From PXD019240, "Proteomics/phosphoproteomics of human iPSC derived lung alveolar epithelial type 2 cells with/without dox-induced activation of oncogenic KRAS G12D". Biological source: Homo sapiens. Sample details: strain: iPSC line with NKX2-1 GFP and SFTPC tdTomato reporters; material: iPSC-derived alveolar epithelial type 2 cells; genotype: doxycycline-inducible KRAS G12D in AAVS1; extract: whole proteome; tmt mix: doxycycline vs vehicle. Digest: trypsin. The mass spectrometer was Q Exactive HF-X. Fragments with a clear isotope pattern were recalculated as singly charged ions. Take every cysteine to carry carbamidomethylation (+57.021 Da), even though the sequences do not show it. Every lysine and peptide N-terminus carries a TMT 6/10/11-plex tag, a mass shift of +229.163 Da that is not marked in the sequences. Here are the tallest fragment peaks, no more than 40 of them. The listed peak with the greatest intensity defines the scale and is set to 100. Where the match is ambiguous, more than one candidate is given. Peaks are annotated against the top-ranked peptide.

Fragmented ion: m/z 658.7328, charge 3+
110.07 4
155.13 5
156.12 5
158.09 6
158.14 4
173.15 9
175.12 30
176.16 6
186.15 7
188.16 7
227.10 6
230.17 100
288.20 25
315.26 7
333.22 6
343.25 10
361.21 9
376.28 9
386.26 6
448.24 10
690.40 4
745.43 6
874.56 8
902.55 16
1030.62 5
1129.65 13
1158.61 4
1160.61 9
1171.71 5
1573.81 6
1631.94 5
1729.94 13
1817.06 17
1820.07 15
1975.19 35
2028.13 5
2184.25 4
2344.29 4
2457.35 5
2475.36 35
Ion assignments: 376.28 = y1, 690.40 = y4, 1631.94 = y10, 343.25 = b1, 1171.71 = b6, 315.26 = a1, 230.17 = tag ion
Ranking: {"IVENEKINAEK": "probable, 90%"}
PTMs: only the fixed ones
Mass error: -0.0 ppm
Intensity explained: 29%
Bond coverage: 4 of 10
Source protein: Protein dpy-30 homolog (DPY30, Q9C005)
Species: Homo sapiens